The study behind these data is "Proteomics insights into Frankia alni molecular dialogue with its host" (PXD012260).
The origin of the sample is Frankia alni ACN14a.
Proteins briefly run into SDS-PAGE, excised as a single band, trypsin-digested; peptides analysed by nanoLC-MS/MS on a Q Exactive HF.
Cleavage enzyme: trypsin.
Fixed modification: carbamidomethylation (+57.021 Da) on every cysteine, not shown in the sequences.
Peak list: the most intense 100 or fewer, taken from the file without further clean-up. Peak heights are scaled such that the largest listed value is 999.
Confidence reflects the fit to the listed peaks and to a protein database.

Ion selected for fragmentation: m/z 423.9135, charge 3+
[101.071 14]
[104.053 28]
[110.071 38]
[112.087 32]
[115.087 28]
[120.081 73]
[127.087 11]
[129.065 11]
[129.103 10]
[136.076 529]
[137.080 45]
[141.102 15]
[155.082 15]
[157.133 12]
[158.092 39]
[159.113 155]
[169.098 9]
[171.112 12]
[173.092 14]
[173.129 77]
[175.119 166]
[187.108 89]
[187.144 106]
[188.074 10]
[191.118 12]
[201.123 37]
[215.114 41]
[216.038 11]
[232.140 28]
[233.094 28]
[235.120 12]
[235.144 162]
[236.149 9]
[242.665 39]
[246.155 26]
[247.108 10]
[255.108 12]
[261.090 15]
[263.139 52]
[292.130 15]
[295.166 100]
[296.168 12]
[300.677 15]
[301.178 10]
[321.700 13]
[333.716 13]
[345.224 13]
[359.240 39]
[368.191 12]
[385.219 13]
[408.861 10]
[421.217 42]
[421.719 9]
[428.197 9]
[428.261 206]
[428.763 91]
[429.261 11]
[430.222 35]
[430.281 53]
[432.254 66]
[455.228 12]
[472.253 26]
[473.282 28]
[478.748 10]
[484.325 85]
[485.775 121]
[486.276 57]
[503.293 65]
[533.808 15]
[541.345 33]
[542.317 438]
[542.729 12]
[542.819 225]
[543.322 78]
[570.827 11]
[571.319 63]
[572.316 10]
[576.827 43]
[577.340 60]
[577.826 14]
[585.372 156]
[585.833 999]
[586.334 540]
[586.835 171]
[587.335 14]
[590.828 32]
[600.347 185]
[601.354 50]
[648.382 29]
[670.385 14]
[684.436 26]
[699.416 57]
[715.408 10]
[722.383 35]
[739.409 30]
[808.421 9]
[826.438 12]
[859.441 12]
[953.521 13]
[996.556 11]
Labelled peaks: 175.119: y1, 232.140: y2, 345.224: y3, 432.254: y4, 503.293: y5, 600.347: y6, 300.677: y6++, 699.416: y7, 428.261: y8++, 485.775: y9++, 542.317: y10++, 585.833: y11++, 187.108: b2, 571.319: b5, 670.385: b6, 158.092: y1-NH3, 215.114: y2-NH3, 953.521: y9-NH3, 533.808: y10-NH3++, 576.827: y11-H2O++, 169.098: b2-H2O, 159.113: a2, 543.322: a5, 171.112: int. IG, 173.129: int. SL-CO, 201.123: int. SL, 385.219: int. LDR, 472.253: int. SLDR, 112.087: immonium R-NH3, 301.178: y6++ isotope, 428.763: y8++ isotope, 429.261: y8++ 2nd isotope, 486.276: y9++ isotope, 542.819: y10++ isotope, 586.334: y11++ isotope, 586.835: y11++ 2nd isotope, 587.335: y11++ 3rd isotope, 601.354: y6 isotope
Candidate sequences:
1. VSLDRVPASIGR: firm, 99%
Chemical formula: C54H96N18O17
Theoretical neutral mass: 1268.7201 Da
Matched intensity: 65%
Bonds covered: 11 of 11
From protein: Tellurium resistance protein (FRAAL4477, Q0RHB2)
Residues: 81-92
Order taken from the database: none